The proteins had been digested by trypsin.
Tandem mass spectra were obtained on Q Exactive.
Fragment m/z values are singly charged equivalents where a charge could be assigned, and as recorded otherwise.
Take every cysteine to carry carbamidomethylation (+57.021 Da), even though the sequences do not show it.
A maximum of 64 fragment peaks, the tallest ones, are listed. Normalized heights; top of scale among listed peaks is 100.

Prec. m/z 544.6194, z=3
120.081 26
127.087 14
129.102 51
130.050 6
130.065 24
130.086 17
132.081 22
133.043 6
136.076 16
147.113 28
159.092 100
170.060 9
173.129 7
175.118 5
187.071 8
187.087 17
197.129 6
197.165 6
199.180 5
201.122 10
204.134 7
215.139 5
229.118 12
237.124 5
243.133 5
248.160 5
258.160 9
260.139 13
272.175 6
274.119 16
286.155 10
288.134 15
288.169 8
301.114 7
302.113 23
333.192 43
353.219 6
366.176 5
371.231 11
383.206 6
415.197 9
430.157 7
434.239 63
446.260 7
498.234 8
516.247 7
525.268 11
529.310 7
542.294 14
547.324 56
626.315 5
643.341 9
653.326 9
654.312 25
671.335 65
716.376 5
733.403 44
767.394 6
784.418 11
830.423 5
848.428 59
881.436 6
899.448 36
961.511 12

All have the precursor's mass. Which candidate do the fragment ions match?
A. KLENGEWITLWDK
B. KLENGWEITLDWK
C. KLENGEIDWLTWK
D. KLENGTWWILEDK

The answer is KLENGEIDWLTWK, option C.

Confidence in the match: confident
Fragment assignments:
ion	m/z
y1-H2O	129.102
y1-NH3	130.086
y1	147.113
imm W	159.092
int(GE)	187.071
int(LT-H2O)	197.129
int(ID-CO)	201.122
int(LT)	215.139
int(ID)	229.118
int(LE)	243.133
int(TW-CO)	260.139
int(DW-CO)	274.119
int(TW)	288.134
int(ENG)	301.114
int(DW)	302.113
y2	333.192
b3-H2O	353.219
b3	371.231
int(IDW)	415.197
int(ENGE)	430.157
y3	434.239
int(DWLT)	516.247
b5-NH3	525.268
y4-H2O	529.310
b5	542.294
y4	547.324
a6	643.341
b6-H2O	653.326
b6-NH3	654.312
b6	671.335
y5-NH3	716.376
y5	733.403
b7-NH3	767.394
b7	784.418
y6-H2O	830.423
y6	848.428
b8-H2O	881.436
b8	899.448
y7	961.511